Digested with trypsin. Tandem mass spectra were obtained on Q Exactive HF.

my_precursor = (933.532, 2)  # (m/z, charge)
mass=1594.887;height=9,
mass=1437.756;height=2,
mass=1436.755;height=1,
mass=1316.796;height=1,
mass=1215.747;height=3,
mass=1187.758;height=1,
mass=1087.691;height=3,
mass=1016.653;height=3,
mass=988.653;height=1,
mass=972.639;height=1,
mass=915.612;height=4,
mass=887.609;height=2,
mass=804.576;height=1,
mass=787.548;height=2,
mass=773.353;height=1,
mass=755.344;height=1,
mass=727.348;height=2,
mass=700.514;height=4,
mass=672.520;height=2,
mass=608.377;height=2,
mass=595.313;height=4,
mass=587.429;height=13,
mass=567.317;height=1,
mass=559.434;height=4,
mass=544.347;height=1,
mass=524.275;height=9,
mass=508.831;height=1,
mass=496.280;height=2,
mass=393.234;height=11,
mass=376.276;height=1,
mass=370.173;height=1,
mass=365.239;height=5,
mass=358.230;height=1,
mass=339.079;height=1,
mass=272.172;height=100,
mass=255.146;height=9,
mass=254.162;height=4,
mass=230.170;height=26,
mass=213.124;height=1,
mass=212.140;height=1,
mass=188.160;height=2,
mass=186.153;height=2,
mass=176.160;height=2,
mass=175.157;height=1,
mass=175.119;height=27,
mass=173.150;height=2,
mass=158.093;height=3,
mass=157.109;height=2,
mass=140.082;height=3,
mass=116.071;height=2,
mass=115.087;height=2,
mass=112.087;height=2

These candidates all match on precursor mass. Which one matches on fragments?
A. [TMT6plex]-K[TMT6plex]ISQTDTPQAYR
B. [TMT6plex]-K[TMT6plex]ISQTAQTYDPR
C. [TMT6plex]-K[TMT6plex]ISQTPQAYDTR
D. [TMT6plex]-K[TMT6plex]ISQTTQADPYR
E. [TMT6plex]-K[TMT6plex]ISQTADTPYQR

[TMT6plex]-K[TMT6plex]ISQTAQTYDPR, choice B.

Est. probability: 99%
Marked peaks:
| m/z | ion |
|---|---|
| 112.09 | immonium R-NH3 |
| 157.11 | y1-H2O |
| 158.09 | y1-NH3 |
| 175.12 | y1 |
| 230.17 | intact tag |
| 254.16 | y2-H2O |
| 255.15 | y2-NH3 |
| 272.17 | y2 |
| 370.17 | y3-NH3 |
| 544.35 | b6(2+) |
| 559.43 | a1 |
| 587.43 | b1 |
| 608.38 | b7(2+) |
| 672.52 | a2 |
| 700.51 | b2 |
| 787.55 | b3 |
| 887.61 | a4 |
| 915.61 | b4 |
| 988.65 | a5 |
| 1016.65 | b5 |
| 1087.69 | b6 |
| 1187.76 | a7 |
| 1215.75 | b7 |
| 1316.80 | b8 |
| 1594.89 | b10 |